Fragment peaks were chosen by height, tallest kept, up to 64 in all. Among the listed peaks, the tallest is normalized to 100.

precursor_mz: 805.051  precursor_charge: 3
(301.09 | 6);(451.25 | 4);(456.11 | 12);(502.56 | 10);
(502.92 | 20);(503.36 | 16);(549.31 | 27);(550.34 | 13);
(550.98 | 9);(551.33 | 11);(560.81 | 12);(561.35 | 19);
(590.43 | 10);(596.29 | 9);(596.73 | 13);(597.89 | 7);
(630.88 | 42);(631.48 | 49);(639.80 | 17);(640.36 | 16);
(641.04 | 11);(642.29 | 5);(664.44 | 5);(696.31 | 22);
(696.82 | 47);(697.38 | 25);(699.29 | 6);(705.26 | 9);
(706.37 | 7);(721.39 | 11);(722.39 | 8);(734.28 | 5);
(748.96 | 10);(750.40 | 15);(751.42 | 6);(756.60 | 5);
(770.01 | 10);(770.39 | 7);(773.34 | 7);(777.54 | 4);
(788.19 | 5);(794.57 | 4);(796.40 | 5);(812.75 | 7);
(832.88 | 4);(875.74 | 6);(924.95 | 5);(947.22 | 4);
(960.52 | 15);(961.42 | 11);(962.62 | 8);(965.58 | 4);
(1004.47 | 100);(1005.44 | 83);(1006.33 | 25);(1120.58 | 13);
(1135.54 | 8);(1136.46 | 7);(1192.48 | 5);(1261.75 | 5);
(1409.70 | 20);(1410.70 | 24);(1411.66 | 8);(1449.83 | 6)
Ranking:
  [+304.2071]-SVVC[+57.0215]PIC[+57.0215]ASMPWGDPNYR (near certain, 99%)
Modifications: a TMTpro tag on the N-terminus, carbamidomethylation on C4 and carbamidomethylation on C7
Elemental formula: C99[13C]7H162N26[15N]2O30S3
Share of listed intensity explained: 45%
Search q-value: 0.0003
Taxon: Homo sapiens
Labelled peaks:
549.31 → y4
664.44 → y5
721.39 → y6
1004.47 → y8
502.92 → y8 2+
1135.54 → y9
590.43 → b3
750.40 → b4
960.52 → b6
1120.58 → b7
560.81 → b7 2+
596.29 → b8 2+
639.80 → b9 2+
1409.70 → b10
705.26 → b10 2+
630.88 → b9-H2O 2+
696.82 → b10-H2O 2+
550.34 → y4 iso1
751.42 → b4 iso1
961.42 → b6 iso1
1136.46 → y9 iso1

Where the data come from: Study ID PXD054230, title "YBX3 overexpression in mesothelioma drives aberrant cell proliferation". Species of origin: Homo sapiens. Recorded for this sample: material: cultured cells; mixed conditions: mesothelioma patient-derived cell lines 7T, 8T, 13T and healthy primary control cells. The digestion used trypsin. Instrument: Orbitrap Fusion Lumos; fragmentation: CID. Low-resolution MS/MS; allow 0.5 m/z on fragment masses.